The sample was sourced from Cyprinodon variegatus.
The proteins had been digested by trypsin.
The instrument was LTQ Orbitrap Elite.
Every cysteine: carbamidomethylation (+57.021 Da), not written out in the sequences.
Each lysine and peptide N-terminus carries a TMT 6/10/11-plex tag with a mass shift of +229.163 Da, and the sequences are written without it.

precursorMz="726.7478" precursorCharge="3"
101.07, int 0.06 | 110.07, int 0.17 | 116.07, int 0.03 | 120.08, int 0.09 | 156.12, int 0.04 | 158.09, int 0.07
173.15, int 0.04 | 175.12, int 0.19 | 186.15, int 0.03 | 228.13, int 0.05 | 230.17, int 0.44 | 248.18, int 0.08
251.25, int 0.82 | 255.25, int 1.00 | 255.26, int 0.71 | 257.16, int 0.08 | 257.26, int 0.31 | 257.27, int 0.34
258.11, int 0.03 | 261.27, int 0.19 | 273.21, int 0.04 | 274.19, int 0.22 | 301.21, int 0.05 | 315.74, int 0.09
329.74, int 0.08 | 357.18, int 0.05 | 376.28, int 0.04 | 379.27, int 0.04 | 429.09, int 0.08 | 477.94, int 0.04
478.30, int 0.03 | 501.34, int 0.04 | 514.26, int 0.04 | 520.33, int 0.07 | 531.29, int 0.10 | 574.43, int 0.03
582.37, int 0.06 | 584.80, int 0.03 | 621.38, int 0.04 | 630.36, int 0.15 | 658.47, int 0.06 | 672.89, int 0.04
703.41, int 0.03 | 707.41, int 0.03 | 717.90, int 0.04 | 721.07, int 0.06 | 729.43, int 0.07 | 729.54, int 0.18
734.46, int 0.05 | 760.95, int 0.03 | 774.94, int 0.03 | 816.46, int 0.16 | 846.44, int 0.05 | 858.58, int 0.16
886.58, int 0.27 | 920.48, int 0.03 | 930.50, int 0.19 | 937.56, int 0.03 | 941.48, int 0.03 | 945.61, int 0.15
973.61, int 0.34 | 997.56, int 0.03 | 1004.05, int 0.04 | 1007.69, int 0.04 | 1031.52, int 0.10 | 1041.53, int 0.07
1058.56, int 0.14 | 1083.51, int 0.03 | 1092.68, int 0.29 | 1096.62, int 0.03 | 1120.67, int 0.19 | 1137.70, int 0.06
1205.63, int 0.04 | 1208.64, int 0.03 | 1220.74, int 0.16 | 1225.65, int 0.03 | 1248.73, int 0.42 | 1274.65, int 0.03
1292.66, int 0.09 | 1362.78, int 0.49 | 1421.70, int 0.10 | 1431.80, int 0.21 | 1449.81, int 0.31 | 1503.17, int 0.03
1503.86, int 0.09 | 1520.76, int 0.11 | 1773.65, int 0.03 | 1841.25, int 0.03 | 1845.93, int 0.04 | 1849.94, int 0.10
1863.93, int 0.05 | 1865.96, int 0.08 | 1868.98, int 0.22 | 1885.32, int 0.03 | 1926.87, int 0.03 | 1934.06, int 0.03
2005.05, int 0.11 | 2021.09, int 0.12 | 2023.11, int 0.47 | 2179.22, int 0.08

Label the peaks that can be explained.
175.12 is y1, 274.19 is y2, 531.29 is y4, 630.36 is y5, 729.43 is y6, 816.46 is y7, 930.50 is y8, 1058.56 is y9, 1205.63 is y10, 1292.66 is y11, 1421.70 is y12, 301.21 is b1, 658.47 is b2, 329.74 is b2++, 379.27 is b3++, 886.58 is b4, 973.61 is b5, 1120.67 is b6, 1248.73 is b7, 1362.78 is b8, 1449.81 is b9, 774.94 is b10++, 158.09 is y1-NH3, 257.16 is y2-NH3, 514.26 is y4-NH3, 1041.53 is y9-NH3, 1274.65 is y11-H2O, 478.30 is b5-H2O++, 672.89 is b8-H2O++, 1431.80 is b9-H2O, 273.21 is a1, 729.54 is a3, 858.58 is a4, 945.61 is a5, 1092.68 is a6, 1220.74 is a7, 721.07 is precursor-NH3+++, 357.18 is int. VQE, 101.07 is imm Q, 120.08 is imm F, 230.17 is intact tag

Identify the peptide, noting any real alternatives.
AKVESFQNSVVQEVR
Confidence: 99%

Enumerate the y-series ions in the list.
y1, y2, y4, y5, y6, y7, y8, y9, y10, y11 and y12.

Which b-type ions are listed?
b1, b2, b3, b4, b5, b6, b7, b8, b9 and b10.

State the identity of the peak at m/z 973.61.
m/z 973.61 is assigned as b5, that is, the first 5 residues (AKVES), charge 1+.